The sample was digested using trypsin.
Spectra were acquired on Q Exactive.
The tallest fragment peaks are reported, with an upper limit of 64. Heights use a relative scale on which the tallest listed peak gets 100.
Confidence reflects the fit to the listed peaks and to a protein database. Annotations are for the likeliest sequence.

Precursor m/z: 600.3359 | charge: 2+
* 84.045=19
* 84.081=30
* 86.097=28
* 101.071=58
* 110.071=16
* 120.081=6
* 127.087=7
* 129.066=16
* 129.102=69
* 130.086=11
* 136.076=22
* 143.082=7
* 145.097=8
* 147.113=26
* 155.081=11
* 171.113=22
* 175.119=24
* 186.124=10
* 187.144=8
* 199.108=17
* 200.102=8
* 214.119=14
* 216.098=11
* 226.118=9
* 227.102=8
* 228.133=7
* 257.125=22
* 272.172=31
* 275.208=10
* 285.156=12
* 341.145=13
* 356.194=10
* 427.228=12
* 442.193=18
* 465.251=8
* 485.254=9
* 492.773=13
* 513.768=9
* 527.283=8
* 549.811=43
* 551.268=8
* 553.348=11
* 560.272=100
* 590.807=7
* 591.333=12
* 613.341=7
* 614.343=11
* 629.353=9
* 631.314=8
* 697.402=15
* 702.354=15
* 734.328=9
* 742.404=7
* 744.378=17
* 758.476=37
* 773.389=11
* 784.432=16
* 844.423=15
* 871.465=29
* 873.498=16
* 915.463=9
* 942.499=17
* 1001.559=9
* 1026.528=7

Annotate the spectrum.
147.113 → y1 +K
275.208 → y2 +K
758.476 → y7
873.498 → y8 +D
1001.559 → y9 +Q
549.811 → y10^2 +P
199.108 → b2 +TP
442.193 → b4 +QD
527.283 → b10^2
129.102 → y1-H2O
130.086 → y1-NH3
492.773 → y9-NH3^2
171.113 → a2
591.333 → precursor-H2O^2
341.145 → int PQD
84.045 → Q-NH3 immonium
84.081 → K-NH3 immonium
86.097 → L/I immonium
101.071 → Q immonium

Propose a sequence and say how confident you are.
TPQDPSSVLKK, 0.99